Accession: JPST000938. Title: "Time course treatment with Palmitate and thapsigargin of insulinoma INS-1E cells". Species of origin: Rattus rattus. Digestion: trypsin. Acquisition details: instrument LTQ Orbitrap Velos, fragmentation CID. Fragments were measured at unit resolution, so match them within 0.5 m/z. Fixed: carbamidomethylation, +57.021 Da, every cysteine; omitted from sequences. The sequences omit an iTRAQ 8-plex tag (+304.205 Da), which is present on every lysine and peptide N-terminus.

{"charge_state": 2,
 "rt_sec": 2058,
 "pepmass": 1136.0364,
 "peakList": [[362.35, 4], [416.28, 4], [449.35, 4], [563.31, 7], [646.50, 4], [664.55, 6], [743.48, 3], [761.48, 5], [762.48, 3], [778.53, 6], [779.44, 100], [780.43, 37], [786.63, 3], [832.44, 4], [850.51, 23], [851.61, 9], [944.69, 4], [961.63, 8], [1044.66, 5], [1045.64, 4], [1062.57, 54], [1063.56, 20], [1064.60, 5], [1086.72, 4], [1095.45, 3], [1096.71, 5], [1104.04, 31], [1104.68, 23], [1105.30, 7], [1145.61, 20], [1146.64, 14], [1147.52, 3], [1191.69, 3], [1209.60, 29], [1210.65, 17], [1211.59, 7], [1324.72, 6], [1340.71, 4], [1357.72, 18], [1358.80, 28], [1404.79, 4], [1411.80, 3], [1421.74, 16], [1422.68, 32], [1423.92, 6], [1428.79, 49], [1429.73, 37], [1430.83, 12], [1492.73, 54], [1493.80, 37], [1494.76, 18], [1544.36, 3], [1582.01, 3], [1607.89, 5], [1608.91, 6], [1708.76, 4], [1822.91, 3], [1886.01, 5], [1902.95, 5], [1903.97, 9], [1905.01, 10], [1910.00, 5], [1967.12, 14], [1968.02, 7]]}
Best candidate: GSNTDAPDTM[Oxidation]TGNCLLQR (prob. 99%)
Chemical formula: C83[13C]7H151N28[15N]O35S2
Bonds covered: 11 of 17
From protein: Ankyrin repeat and FYVE domain containing 1 (Ankfy1, A0A8I5Y6Q8)
Measured neutral mass: 2270.058 Da
Order not fixed by the main ion series: T9-M10, G12-L15, L16-R18
Peaks accounted for: 416.28 [y3+], 961.63 [y8+], 1209.60 [y10+], 1324.72 [y11+], 1421.74 [y12+], 1492.73 [y13+], 1607.89 [y14+], 1708.76 [y15+], 1822.91 [y16+], 1910.00 [y17+], 362.35 [b1+], 449.35 [b2+], 563.31 [b3+], 664.55 [b4+], 779.44 [b5+], 850.51 [b6+], 1062.57 [b8+], 1411.80 [b11+], 1191.69 [y10-H2O+], 1404.79 [y12-NH3+], 646.50 [b4-H2O+], 761.48 [b5-H2O+], 832.44 [b6-H2O+], 1044.66 [b8-H2O+], 1145.61 [b9-H2O+], 780.43 [b5+ isotope], 851.61 [b6+ isotope], 1063.56 [b8+ isotope], 1146.64 [b9-H2O+ isotope], 1210.65 [y10+ isotope], 1493.80 [y13+ isotope], 1608.91 [y14+ isotope]